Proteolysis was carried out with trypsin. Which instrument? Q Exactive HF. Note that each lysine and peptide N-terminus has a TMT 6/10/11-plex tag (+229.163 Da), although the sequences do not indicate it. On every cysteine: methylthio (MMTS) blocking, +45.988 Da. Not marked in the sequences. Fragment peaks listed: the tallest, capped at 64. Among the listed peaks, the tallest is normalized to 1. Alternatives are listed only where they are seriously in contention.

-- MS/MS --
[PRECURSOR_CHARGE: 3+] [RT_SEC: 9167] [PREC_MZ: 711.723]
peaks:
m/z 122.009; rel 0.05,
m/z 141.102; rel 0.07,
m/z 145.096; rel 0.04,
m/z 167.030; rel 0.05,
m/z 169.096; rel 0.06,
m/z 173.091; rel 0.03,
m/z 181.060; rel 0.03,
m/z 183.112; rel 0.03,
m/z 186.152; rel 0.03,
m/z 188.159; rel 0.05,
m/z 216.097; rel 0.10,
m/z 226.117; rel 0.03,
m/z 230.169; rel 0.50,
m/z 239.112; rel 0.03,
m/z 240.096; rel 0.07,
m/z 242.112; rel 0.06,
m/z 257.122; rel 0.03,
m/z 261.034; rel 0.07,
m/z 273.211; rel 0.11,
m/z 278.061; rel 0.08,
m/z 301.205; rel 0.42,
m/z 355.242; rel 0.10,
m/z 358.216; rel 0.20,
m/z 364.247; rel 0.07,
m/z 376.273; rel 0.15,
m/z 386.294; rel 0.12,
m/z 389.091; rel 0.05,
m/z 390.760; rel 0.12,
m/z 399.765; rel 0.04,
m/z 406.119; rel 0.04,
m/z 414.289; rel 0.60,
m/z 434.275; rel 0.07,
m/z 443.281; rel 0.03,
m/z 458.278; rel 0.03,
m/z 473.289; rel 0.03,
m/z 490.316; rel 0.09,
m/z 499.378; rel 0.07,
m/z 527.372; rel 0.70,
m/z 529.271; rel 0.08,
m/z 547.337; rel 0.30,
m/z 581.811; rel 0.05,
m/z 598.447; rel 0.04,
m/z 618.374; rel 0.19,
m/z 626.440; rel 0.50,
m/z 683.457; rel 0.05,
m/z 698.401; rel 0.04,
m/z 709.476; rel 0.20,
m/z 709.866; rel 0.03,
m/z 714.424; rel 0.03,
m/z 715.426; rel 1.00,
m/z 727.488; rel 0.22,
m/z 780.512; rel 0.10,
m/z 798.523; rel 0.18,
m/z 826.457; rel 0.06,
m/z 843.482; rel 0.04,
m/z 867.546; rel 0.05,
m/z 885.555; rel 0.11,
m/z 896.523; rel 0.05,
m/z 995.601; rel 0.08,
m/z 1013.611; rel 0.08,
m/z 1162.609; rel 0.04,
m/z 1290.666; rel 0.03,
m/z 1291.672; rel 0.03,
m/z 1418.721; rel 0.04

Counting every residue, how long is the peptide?
Length: 16 residues.

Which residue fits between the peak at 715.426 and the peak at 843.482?
The residue matching the gap of 128.056 is glutamine (Q), residue mass 128.059.

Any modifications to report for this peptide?
No.

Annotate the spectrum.
141.102 int(PA-CO); 145.096 int(TA-CO); 169.096 int(PA); 173.091 int(TA); 216.097 int(SQ); 226.117 int(QP); 230.169 cleaved tag; 257.122 int(QQ); 273.211 a1; 278.061 int(QC); 301.205 b1; 358.216 y5²⁺; 376.273 y1; 386.294 a2; 406.119 int(QCQ); 414.289 b2; 473.289 y2-NH3; 490.316 y2; 499.378 a3; 527.372 b3; 547.337 y3; 598.447 a4; 618.374 y4; 626.440 b4; 698.401 y5-NH3; 709.476 b5-H2O; 715.426 y5; 727.488 b5; 780.512 b6-H2O; 798.523 b6; 826.457 y6-NH3; 843.482 y6; 867.546 b7-H2O; 885.555 b7; 995.601 b8-H2O; 1013.611 b8; 1162.609 b9; 1290.666 b10; 1291.672 b10+i; 1418.721 b11

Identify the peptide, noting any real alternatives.
1. ALLVTASQCQQPAGNK (confident)